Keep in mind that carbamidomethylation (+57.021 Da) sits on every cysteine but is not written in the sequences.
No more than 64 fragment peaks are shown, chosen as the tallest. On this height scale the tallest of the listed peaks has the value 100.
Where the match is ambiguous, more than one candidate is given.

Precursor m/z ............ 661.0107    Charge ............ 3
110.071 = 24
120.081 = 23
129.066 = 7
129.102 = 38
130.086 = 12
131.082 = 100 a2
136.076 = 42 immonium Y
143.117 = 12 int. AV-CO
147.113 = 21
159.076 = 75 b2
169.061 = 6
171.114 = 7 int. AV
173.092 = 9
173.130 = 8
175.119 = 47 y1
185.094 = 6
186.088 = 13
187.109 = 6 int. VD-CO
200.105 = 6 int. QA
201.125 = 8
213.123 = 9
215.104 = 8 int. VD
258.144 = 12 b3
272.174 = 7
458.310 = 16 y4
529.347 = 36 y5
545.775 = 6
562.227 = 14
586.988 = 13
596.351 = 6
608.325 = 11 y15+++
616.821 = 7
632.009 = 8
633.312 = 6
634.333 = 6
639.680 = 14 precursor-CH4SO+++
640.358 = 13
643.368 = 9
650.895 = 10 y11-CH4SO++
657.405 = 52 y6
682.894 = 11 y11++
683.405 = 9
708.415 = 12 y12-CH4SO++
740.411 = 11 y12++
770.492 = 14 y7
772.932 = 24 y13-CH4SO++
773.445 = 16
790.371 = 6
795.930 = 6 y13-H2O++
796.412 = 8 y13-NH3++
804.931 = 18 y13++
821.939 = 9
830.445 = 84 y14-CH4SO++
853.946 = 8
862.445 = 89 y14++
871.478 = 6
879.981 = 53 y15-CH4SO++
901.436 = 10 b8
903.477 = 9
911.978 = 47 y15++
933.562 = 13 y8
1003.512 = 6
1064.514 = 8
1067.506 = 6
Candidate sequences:
- SAVDEDRKM[Oxidation]YLQAAIVR [99%]
Calculated mass: 1980.0099 Da
Mass error: +0.2 ppm
Intensity explained: 70%
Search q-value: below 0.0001
From protein: Cullin-2 (CUL2, Q13617)
Residues: 670-686
Protein's organism: Homo sapiens
Measured neutral mass: 1980.010 Da
Order taken from the database: S1-A2, R7-K8, A14-V16

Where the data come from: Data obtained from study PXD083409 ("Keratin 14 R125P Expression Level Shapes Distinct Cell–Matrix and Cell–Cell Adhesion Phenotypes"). The sample was taken from Homo sapiens. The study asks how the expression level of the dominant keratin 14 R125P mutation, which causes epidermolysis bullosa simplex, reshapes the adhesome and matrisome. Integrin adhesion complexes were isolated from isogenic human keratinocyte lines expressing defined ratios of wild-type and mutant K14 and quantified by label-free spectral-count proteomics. Experimental condition: material: integrin adhesion complexes from keratinocytes; time: 72 h culture; extract: DTBP-crosslinked integrin adhesion complex isolation, in-gel trypsin digestion. The proteins were cleaved with trypsin. Run on Q Exactive HF.